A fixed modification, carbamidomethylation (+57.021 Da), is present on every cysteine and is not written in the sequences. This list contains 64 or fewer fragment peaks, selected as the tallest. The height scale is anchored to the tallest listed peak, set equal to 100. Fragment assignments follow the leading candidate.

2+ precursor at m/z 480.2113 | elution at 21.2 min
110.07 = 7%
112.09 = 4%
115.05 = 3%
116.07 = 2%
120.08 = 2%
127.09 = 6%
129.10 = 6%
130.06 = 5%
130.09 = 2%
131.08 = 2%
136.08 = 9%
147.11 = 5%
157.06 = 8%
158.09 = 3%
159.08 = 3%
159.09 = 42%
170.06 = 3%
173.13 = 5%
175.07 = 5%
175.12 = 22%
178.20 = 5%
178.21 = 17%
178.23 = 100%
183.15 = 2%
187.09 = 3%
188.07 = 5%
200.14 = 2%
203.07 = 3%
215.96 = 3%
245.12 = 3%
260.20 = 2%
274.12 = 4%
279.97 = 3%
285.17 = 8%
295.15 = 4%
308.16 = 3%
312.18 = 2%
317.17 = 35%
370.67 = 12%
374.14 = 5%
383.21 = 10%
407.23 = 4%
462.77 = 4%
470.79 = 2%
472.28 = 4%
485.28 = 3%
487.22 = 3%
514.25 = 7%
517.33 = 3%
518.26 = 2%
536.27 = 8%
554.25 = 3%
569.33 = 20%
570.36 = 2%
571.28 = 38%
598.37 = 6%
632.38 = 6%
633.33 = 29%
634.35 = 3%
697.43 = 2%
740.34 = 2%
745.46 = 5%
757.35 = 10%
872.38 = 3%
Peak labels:
m/z 175.12: y1 +R
m/z 312.18: y2 +H
m/z 383.21: y3 +A
m/z 514.25: y4 +M
m/z 571.28: y5 +G
m/z 757.35: y6 +W
m/z 872.38: y7 +D
m/z 203.07: b2 +SD
m/z 158.09: y1-NH3
m/z 295.15: y2-NH3
m/z 554.25: y5-NH3
m/z 370.67: y6-NH3²⁺
m/z 175.07: a2
m/z 110.07: imm H
m/z 112.09: imm R-NH3
m/z 159.09: imm W
Top hit: SDWGMAHR
Confidence: 99%
Elemental formula: C40H58N14O12S
Mass error: +0.1 ppm
Bonds covered: 7 of 7
Peptide ends: one end was not made by the enzyme
Order not shown by the fragments: none

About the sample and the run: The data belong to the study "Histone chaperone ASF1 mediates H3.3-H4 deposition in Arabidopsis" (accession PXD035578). The sample was taken from Arabidopsis thaliana. Recorded for this sample: strain: Col-0; method: IP-MS, 140 min gradient, Orbitrap. Peptides were produced with trypsin as the protease. Note that fragmentation was by HCD.